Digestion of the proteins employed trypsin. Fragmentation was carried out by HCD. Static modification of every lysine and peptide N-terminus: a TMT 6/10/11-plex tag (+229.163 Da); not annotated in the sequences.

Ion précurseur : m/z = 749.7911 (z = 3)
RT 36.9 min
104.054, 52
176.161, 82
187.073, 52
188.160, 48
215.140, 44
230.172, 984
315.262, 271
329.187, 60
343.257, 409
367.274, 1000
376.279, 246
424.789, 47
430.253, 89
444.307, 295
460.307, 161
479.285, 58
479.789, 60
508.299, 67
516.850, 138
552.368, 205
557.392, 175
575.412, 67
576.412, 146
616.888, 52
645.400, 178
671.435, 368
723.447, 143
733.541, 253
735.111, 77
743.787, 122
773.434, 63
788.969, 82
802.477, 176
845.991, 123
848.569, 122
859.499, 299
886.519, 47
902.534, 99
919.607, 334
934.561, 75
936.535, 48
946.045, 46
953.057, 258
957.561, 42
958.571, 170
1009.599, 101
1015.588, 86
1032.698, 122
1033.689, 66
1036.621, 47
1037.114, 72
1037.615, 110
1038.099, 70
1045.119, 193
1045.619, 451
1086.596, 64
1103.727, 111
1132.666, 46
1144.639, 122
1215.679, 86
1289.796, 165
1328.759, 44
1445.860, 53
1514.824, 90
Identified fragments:
ion	m/z
y2++	367.274
intact tag	230.172
b1	343.257
b4	671.435
y4	919.607
b6	859.499
b2	444.307
a1	315.262
y14++	953.057
y2	733.541
y1	376.279
y6++	552.368
y8++	645.400
b5	802.477
b3	557.392
b7	958.571
y8	1289.796
y4++	460.307
y10++	723.447
y5++	516.850
y12++	845.991
parent-H2O+++	743.787
y3	848.569
b9	1144.639
y5	1032.698
y6	1103.727
y13++	902.534
b13	1514.824
b10	1215.679
b8	1015.588
y11++	788.969
int TLN	329.187
immonium M	104.054
int GE	187.073
y7++	616.888
y3++	424.789
int TL	215.140
b11	1328.759
Match: ITLNMGVGEAIADKK (secure, 99%)
Molecular formula: C91[13C]12H178N21[15N]3O28S
Theoretical neutral mass: 2246.3277 Da
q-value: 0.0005
Precursor neutral mass: 2246.351 Da
Stretches of unproven order: none
Probable second peptide in the scan: LVDDTIAEVQTSGEADK, 3+, precursor 750.41. Ions: b5 773.434, b6 886.519, b7 957.561, b8 1086.596